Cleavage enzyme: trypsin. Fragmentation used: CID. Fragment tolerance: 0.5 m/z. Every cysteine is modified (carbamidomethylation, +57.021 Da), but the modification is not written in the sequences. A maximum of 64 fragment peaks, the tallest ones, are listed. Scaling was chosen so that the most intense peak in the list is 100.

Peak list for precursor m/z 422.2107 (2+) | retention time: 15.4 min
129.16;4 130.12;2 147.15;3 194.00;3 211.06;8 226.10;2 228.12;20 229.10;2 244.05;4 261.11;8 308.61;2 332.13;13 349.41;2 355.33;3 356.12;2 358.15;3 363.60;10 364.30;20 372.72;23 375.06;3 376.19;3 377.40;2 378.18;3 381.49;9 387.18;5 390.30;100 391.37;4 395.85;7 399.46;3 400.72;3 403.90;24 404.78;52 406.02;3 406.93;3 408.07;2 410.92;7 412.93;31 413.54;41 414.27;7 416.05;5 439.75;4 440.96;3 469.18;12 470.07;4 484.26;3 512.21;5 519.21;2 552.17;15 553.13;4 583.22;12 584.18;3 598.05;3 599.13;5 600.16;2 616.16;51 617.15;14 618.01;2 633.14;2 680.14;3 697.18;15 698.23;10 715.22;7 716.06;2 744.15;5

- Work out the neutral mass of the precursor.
  From (m/z − 1.00728) × 2 we get 842.407 Da.

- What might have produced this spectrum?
  1. VQM[Oxidation]HANK (prob. 99%)

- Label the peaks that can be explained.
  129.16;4[unknown] 130.12;2[unknown] 147.15;3[y1] 194.00;3[unknown] 211.06;8[b2-NH3] 226.10;2[unknown] 228.12;20[b2] 229.10;2[unknown] 244.05;4[y2-NH3] 261.11;8[y2] 308.61;2[y5++] 332.13;13[y3] 349.41;2[unknown] 355.33;3[unknown] 356.12;2[unknown] 358.15;3[b3-NH3] 363.60;10[unknown] 364.30;20[unknown] 372.72;23[y6++] 375.06;3[b3] 376.19;3[unknown] 377.40;2[unknown] 378.18;3[unknown] 381.49;9[unknown] 387.18;5[unknown] 390.30;100[unknown] 391.37;4[unknown] 395.85;7[unknown] 399.46;3[unknown] 400.72;3[unknown] 403.90;24[unknown] 404.78;52[unknown] 406.02;3[unknown] 406.93;3[unknown] 408.07;2[unknown] 410.92;7[unknown] 412.93;31[unknown] 413.54;41[p-H2O++] 414.27;7[unknown] 416.05;5[unknown] 439.75;4[unknown] 440.96;3[unknown] 469.18;12[y4] 470.07;4[y4 isotope] 484.26;3[unknown] 512.21;5[b4] 519.21;2[unknown] 552.17;15[unknown] 553.13;4[unknown] 583.22;12[b5] 584.18;3[b5 isotope] 598.05;3[unknown] 599.13;5[unknown] 600.16;2[unknown] 616.16;51[y5] 617.15;14[y5 isotope] 618.01;2[unknown] 633.14;2[unknown] 680.14;3[b6-NH3] 697.18;15[b6] 698.23;10[unknown] 715.22;7[unknown] 716.06;2[unknown] 744.15;5[unknown]

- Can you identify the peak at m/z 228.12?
  The peak at m/z 228.12 is the ion b2, which here means the first 2 residues (VQ), charge 1+.

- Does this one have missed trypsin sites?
  None were missed.

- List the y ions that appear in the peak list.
  y1, y2, y3, y4, y5 and y6.

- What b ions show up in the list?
  b2, b3, b4, b5 and b6.